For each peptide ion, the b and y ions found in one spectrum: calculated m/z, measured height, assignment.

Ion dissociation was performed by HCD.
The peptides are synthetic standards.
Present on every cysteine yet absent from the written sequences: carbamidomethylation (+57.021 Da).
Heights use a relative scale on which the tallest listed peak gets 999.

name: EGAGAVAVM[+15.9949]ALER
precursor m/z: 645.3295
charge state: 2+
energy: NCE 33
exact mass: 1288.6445
mass/charge;INTENSITY;Annotation
175.119;589;y1
187.071;230;b2
258.108;120;b3
304.162;100;y2
315.130;90;b4
367.697;60;y6^2+
386.167;210;b5
417.246;70;y3
452.750;20;y8^2+
485.235;60;b6
488.283;170;y4
556.273;40;b7
635.318;310;y5
734.387;380;y6
805.424;999;y7
904.492;529;y8
975.529;100;y9
1032.551;190;y10
1103.588;30;y11
1160.609;20;y12
//

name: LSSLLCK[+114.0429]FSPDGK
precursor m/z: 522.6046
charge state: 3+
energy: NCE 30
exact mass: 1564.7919
mass/charge;INTENSITY;Annotation
147.113;609;y1
201.123;899;b2
204.134;729;y2
288.155;280;b3
319.161;210;y3
401.239;210;b4
416.214;999;y4
503.246;619;y5
526.745;410;y8^2+
583.287;639;y9^2+
639.829;200;y10^2+
650.314;869;y6
681.840;130;b11^2+
683.345;370;y11^2+
726.861;739;y12^2+
892.452;490;y7
916.492;90;b7
1052.483;719;y8
1165.567;230;y9
//

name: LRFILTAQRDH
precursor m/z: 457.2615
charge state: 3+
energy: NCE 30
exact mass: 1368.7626
mass/charge;INTENSITY;Annotation
156.077;272;y1
270.192;91;b2
271.104;45;y2
278.135;68;y4^2+
313.654;227;y5^2+
364.178;272;y6^2+
372.742;91;b6^2+
417.261;227;b3
420.720;68;y7^2+
427.205;136;y3
530.345;999;b4
550.340;45;b9^2+
555.263;454;y4
607.854;409;b10^2+
626.300;681;y5
643.429;500;b5
727.348;636;y6
744.477;136;b6
815.514;45;b7
840.432;68;y7
//

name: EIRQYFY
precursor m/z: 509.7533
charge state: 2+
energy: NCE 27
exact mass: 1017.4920
mass/charge;INTENSITY;Annotation
182.081;999;y1
329.150;200;y2
527.294;100;b4
690.357;699;b5
776.373;100;y5
837.425;649;b6
//

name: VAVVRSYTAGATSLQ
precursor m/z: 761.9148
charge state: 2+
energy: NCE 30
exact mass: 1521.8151
mass/charge;INTENSITY;Annotation
147.076;613;y1
171.113;363;b2
260.160;318;y2
270.181;216;b3
347.193;102;y3
369.250;57;b4
438.751;57;b8^2+
448.240;57;y4
474.269;91;b9^2+
502.780;704;b10^2+
525.351;204;b5
538.298;840;b11^2+
588.822;329;b12^2+
612.383;57;b6
632.338;79;b13^2+
775.446;375;b7
876.494;375;b8
947.531;647;b9
1004.552;500;b10
1075.589;999;b11
1154.580;45;y11
1176.637;534;b12
1253.648;45;y12
1263.669;579;b13
1376.753;216;b14
//

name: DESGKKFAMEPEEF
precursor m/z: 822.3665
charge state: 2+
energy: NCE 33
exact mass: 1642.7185
mass/charge;INTENSITY;Annotation
166.086;500;y1
245.077;591;b2
295.129;143;y2
332.109;82;b3
389.130;51;b4
424.171;61;y3
517.225;102;b5
521.224;999;y4
562.258;51;b10^2+
610.784;112;b11^2+
645.320;184;b6
650.267;51;y5
675.306;173;b12^2+
739.827;153;b13^2+
792.389;245;b7
863.426;184;b8
994.466;224;b9
1123.509;571;b10
1349.604;51;b12
//

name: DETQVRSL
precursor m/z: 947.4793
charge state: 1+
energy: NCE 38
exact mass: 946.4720
mass/charge;INTENSITY;Annotation
219.134;90;y2
245.077;999;b2
346.124;470;b3
375.235;180;y3
474.183;250;b4
474.303;100;y4
573.251;100;b5
602.362;70;y5
703.410;450;y6
729.353;210;b6
816.385;100;b7
832.452;709;y7
//

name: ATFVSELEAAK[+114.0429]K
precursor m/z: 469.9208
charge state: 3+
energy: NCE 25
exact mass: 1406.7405
mass/charge;INTENSITY;Annotation
147.113;120;y1
173.092;480;b2
266.166;110;y4^2+
320.160;120;b3
330.687;30;y5^2+
387.229;150;y6^2+
389.251;200;y2
419.229;120;b4
451.751;30;y7^2+
460.288;480;y3
495.267;350;y8^2+
531.325;999;y4
544.801;320;y9^2+
618.335;519;y10^2+
635.304;170;b6
660.367;829;y5
668.859;110;y11^2+
748.388;90;b7
773.452;410;y6
877.430;50;b8
902.494;130;y7
989.526;689;y8
1088.595;60;y9
//

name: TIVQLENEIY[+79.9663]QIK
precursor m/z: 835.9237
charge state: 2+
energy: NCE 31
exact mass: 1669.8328
mass/charge;INTENSITY;Annotation
147.113;240;y1
215.139;999;b2
260.197;90;y2
314.207;240;b3
388.255;110;y3
442.266;200;b4
555.350;50;b5
631.285;500;y4
728.858;50;y11^2+
744.369;240;y5
873.412;100;y6
927.478;40;b8
987.455;450;y7
1116.497;450;y8
1229.581;839;y9
1456.708;220;y11
//

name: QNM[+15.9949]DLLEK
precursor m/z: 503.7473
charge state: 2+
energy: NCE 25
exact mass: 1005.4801
mass/charge;INTENSITY;Annotation
147.113;848;y1
243.109;111;b2
276.155;999;y2
382.697;242;y6^2+
389.239;949;y3
390.144;30;b3
439.718;151;y7^2+
502.324;535;y4
505.171;50;b4
617.350;575;y5
618.255;61;b5
731.339;50;b6
764.386;394;y6
860.382;61;b7
878.429;202;y7
//

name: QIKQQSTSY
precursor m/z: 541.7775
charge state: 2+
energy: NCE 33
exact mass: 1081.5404
mass/charge;INTENSITY;Annotation
182.081;979;y1
242.150;90;b2
269.113;999;y2
313.685;10;b5^2+
357.201;20;b6^2+
370.161;50;y3
370.245;40;b3
407.725;10;b7^2+
451.241;50;b8^2+
457.193;20;y4
498.303;130;b4
585.251;20;y5
626.362;60;b5
713.394;50;b6
814.442;40;b7
841.405;320;y7
901.474;40;b8
954.489;30;y8
//

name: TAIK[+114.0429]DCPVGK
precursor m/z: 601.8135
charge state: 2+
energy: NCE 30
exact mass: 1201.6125
mass/charge;INTENSITY;Annotation
147.113;160;y1
173.092;420;b2
204.134;480;y2
286.176;90;b3
303.203;70;y3
400.255;240;y4
459.229;190;y7^2+
515.771;999;y8^2+
528.314;100;b4
551.290;110;y9^2+
560.286;280;y5
675.313;579;y6
803.372;100;b6
917.451;849;y7
999.493;120;b8
1030.535;380;y8
//

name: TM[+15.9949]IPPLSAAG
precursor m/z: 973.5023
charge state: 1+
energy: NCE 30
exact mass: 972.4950
mass/charge;INTENSITY;Annotation
249.090;100;b2
362.174;60;b3
459.227;30;b4
515.282;50;y6
556.280;30;b5
612.335;999;y7
669.364;40;b6
725.419;30;y8
756.396;40;b7
827.433;20;b8
898.470;20;b9
//

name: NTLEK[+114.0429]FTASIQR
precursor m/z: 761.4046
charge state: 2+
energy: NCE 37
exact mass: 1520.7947
mass/charge;INTENSITY;Annotation
175.119;190;y1
216.098;370;b2
303.178;110;y2
329.182;110;b3
416.262;70;y3
458.225;50;b4
503.294;220;y4
532.796;30;y8^2+
574.331;300;y5
597.317;10;y9^2+
675.378;689;y6
700.362;10;b5
704.383;20;y11^2+
822.447;999;y7
1064.585;509;y8
1193.627;470;y9
1306.711;170;y10
//